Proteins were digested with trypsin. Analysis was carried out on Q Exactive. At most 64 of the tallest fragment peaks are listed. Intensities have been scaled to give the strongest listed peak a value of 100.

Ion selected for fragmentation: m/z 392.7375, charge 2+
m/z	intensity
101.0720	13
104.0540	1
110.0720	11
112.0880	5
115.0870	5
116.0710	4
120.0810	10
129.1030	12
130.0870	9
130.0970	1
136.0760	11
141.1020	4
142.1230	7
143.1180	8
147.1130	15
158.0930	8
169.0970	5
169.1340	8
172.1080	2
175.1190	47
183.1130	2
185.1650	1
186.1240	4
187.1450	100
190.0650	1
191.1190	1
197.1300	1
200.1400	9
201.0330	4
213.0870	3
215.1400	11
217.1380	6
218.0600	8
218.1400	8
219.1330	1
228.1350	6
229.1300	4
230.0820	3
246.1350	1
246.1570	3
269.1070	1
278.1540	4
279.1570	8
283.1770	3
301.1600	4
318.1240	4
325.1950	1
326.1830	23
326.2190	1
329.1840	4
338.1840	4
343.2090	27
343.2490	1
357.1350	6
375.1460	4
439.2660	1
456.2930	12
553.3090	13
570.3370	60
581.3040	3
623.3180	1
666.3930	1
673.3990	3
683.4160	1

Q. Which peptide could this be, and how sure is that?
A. TLNLPAR
Conf.: very strong

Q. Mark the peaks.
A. 112.0880 imm. R-NH3, 141.1020 PA-CO internal, 158.0930 y1-NH3, 169.0970 PA internal, 175.1190 y1, 187.1450 a2, 197.1300 b2-H2O, 200.1400 LN-CO internal, 215.1400 b2, 228.1350 LN internal, 229.1300 y2-NH3, 246.1570 y2, 326.1830 y3-NH3, 329.1840 b3, 343.2090 y3, 439.2660 y4-NH3, 456.2930 y4, 553.3090 y5-NH3, 570.3370 y5, 666.3930 y6-NH3, 683.4160 y6

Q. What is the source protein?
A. Hydroxymethylglutaryl-CoA synthase (NCU03922, Q1K5Z3), residues 389 to 395.

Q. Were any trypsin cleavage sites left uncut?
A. No site was missed.